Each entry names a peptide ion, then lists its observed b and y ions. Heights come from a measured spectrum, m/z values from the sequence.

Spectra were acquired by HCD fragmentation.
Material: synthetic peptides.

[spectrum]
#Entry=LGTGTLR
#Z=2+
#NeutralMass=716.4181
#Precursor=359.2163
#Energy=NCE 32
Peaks
m/z 171.113 (I=14) [b2]
m/z 175.119 (I=71) [y1]
m/z 288.203 (I=9) [y2]
m/z 389.251 (I=13) [y3]
m/z 446.272 (I=33) [y4]
m/z 547.320 (I=35) [y5]
m/z 604.341 (I=100) [y6]

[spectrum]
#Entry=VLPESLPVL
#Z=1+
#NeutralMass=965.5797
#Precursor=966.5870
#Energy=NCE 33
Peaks
m/z 213.160 (I=11) [b2]
m/z 231.170 (I=9) [y2]
m/z 310.213 (I=14) [b3]
m/z 328.223 (I=100) [y3]
m/z 439.255 (I=8) [b4]
m/z 441.307 (I=11) [y4]
m/z 526.287 (I=46) [b5]
m/z 639.371 (I=13) [b6]
m/z 736.424 (I=7) [b7]
m/z 754.435 (I=18) [y7]

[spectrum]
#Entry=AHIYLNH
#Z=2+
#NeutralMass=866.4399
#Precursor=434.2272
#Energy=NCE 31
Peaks
m/z 156.077 (I=57) [y1]
m/z 209.103 (I=100) [b2]
m/z 270.120 (I=29) [y2]
m/z 322.187 (I=25) [b3]
m/z 383.204 (I=11) [y3]
m/z 398.709 (I=12) [y6++]
m/z 485.251 (I=7) [b4]
m/z 546.267 (I=19) [y4]
m/z 598.335 (I=4) [b5]
m/z 659.351 (I=15) [y5]
m/z 712.378 (I=1) [b6]

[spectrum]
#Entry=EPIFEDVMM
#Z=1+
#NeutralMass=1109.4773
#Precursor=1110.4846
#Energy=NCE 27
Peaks
m/z 227.103 (I=5) [b2]
m/z 281.099 (I=13) [y2]
m/z 340.187 (I=15) [b3]
m/z 487.255 (I=51) [b4]
m/z 616.298 (I=27) [b5]
m/z 731.325 (I=61) [b6]
m/z 771.305 (I=8) [y6]
m/z 830.393 (I=100) [b7]
m/z 961.434 (I=24) [b8]

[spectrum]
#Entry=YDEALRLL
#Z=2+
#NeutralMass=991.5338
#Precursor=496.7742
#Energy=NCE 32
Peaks
m/z 132.102 (I=18) [y1]
m/z 245.186 (I=5) [y2]
m/z 279.098 (I=36) [b2]
m/z 401.287 (I=16) [y3]
m/z 408.140 (I=5) [b3]
m/z 514.371 (I=32) [y4]
m/z 585.408 (I=53) [y5]
m/z 714.451 (I=100) [y6]
m/z 748.362 (I=5) [b6]
m/z 829.478 (I=96) [y7]

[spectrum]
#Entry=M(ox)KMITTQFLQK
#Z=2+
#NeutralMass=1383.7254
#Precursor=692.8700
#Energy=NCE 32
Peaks
m/z 147.113 (I=22) [y1]
m/z 275.171 (I=30) [y2]
m/z 276.138 (I=100) [b2]
m/z 388.255 (I=28) [y3]
m/z 407.178 (I=85) [b3]
m/z 425.712 (I=5) [b7++]
m/z 499.246 (I=6) [b8++]
m/z 520.262 (I=23) [b4]
m/z 535.324 (I=29) [y4]
m/z 555.788 (I=2) [b9++]
m/z 619.352 (I=13) [y10++]
m/z 621.310 (I=6) [b5]
m/z 663.382 (I=14) [y5]
m/z 722.358 (I=12) [b6]
m/z 764.430 (I=34) [y6]
m/z 850.416 (I=17) [b7]
m/z 865.478 (I=96) [y7]
m/z 978.562 (I=90) [y8]
m/z 997.485 (I=13) [b8]
m/z 1109.602 (I=91) [y9]
m/z 1237.697 (I=7) [y10]

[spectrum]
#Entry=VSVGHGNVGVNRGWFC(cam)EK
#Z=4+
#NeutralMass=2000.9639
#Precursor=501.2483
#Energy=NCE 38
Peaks
m/z 147.113 (I=93) [y1]
m/z 187.108 (I=56) [b2]
m/z 276.155 (I=28) [y2]
m/z 328.157 (I=8) [y7+++]
m/z 436.186 (I=55) [y3]
m/z 548.753 (I=4) [y8++]
m/z 553.932 (I=56) [y14+++]
m/z 572.939 (I=24) [y15+++]
m/z 583.254 (I=31) [y4]
m/z 598.287 (I=3) [y9++]
m/z 626.798 (I=34) [y10++]
m/z 634.972 (I=3) [y17+++]
m/z 651.321 (I=13) [b7]
m/z 676.332 (I=25) [y11++]
m/z 733.354 (I=27) [y12++]
m/z 761.865 (I=100) [y13++]
m/z 826.355 (I=15) [y6]
m/z 830.394 (I=13) [y14++]
m/z 858.905 (I=23) [y15++]
m/z 1096.499 (I=14) [y8]
m/z 1252.589 (I=34) [y10]
m/z 1522.722 (I=10) [y13]

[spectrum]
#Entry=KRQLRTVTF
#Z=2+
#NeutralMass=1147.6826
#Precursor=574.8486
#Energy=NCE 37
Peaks
m/z 166.086 (I=59) [y1]
m/z 267.134 (I=69) [y2]
m/z 285.203 (I=20) [b2]
m/z 341.727 (I=19) [b5++]
m/z 392.251 (I=10) [b6++]
m/z 441.785 (I=25) [b7++]
m/z 492.309 (I=31) [b8++]
m/z 510.801 (I=40) [y8++]
m/z 736.435 (I=23) [y6]
m/z 864.494 (I=100) [y7]